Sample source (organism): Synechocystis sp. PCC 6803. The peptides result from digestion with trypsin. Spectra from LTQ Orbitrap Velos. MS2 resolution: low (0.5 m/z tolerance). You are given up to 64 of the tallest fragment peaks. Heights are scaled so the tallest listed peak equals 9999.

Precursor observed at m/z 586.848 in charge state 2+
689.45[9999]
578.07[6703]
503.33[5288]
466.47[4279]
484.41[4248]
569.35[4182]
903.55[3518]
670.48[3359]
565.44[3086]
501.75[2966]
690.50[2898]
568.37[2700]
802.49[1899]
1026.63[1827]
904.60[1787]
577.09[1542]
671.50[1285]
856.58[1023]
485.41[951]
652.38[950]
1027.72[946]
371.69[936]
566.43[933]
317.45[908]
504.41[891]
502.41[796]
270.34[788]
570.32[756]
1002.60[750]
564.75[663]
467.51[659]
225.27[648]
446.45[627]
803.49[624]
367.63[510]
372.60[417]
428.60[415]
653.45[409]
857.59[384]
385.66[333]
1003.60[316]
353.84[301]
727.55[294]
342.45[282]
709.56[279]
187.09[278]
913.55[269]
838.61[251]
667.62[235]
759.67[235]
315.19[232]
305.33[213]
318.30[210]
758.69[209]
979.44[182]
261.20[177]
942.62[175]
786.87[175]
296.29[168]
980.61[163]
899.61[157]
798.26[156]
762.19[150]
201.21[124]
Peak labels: 270.34 is b3, 317.45 is y3, 446.45 is y4, 466.47 is b5-H2O, 467.51 is b5-H2O isotope, 484.41 is b5, 485.41 is b5 isotope, 501.75 is y10++, 503.33 is y5, 504.41 is y5 isotope, 565.44 is b6-H2O, 566.43 is b6-H2O isotope, 578.07 is parent-H2O++, 652.38 is b7-H2O, 670.48 is b7, 671.50 is b7 isotope, 689.45 is y7, 690.50 is y7 isotope, 709.56 is b8-H2O, 727.55 is b8, 802.49 is y8, 803.49 is y8 isotope, 838.61 is b9-H2O, 856.58 is b9, 857.59 is b9 isotope, 903.55 is y9, 904.60 is y9 isotope, 913.55 is b10, 1002.60 is y10, 1003.60 is y10 isotope, 1026.63 is b11, 1027.72 is b11 isotope
Call: GLVTLVSGEGLK (high)
Modifications: none | Elemental formula: C52H93N13O17 | Calculated monoisotopic mass: 1171.6812 Da | Intensity explained: 78% | Backbone bonds with an ion: 9 of 11 | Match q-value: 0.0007 | Protein match: NAD(P)H-quinone oxidoreductase chain 5 (ndhF, Q55429) | Protein positions: 642-653 | Protein's organism: Synechocystis sp. | Observed mass: 1171.681 Da | Order taken from the database: G1-L2, V6-S7